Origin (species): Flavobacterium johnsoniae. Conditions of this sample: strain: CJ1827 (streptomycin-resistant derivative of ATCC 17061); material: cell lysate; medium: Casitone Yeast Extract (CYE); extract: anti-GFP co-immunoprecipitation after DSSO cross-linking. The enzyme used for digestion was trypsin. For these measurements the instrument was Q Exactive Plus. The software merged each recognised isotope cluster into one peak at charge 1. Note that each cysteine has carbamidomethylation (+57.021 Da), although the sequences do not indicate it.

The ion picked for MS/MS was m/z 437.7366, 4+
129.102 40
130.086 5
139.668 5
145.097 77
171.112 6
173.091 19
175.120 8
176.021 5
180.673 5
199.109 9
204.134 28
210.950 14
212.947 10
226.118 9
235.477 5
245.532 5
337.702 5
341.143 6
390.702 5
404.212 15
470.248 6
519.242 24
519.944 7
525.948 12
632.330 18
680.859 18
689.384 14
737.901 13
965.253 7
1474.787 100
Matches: {"TATPQDKVFKLDAEGK": "90%"}
Mods: none
Elemental formula: C77H126N20O26
Calculated monoisotopic mass: 1746.9152 Da
Precursor mass error: +1.2 ppm
Intensity explained: 83%
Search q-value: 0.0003
Species: Flavobacterium johnsoniae
Assignments:
129.10  y1-H2O
130.09  y1-NH3
145.10  a2
171.11  internal-TP-CO
173.09  b2
199.11  internal-TP
204.13  y2
226.12  internal-PQ
341.14  internal-PQD
404.21  y4
519.24  y5
525.95  y14+++
632.33  y6
680.86  y12-NH3++
689.38  y12++
737.90  y13++
1474.79  y13